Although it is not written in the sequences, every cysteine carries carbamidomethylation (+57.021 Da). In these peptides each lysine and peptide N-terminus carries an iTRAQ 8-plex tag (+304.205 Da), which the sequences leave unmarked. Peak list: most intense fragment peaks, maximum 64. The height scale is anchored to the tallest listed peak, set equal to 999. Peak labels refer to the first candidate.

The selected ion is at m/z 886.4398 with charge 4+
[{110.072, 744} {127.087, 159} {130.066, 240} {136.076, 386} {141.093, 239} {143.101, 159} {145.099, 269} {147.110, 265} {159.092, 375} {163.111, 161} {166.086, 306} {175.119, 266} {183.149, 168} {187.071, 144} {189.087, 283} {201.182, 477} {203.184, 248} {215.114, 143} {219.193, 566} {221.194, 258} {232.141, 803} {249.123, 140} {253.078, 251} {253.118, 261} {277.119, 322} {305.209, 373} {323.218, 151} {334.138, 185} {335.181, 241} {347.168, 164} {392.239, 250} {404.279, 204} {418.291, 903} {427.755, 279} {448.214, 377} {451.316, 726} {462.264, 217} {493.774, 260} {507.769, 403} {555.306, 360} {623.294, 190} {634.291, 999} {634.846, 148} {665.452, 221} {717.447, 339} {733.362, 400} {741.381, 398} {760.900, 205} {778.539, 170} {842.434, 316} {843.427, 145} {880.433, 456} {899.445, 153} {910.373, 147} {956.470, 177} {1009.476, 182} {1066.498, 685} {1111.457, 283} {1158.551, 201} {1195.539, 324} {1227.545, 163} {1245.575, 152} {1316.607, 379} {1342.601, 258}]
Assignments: immonium H 110.072, immonium Y 136.076, b1 404.279, b5(2+) 427.755, y1 451.316, b6(2+) 507.769, b7-H2O(2+) 555.306, y3 665.452, b4 717.447, y10(2+) 760.900, y4 778.539
Likeliest peptide: VALEHCIGTFLDSCDPDDDHYITLK (90%)
PTMs: only the fixed ones | Chemical formula: C141[13C]14H240N38[15N]2O50S2 | Mass error: -0.5 ppm | Explained intensity: 20% | Protein's organism: Penaeus vannamei | Measured neutral mass: 3541.730 Da | Peptide ends: one end was not made by the enzyme | Order taken from the database: A2-E4, I7-D15, P16-Y21, T23-L24

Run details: Derived from Penaeus vannamei. The digest was prepared with trypsin. The instrument was Q Exactive HF.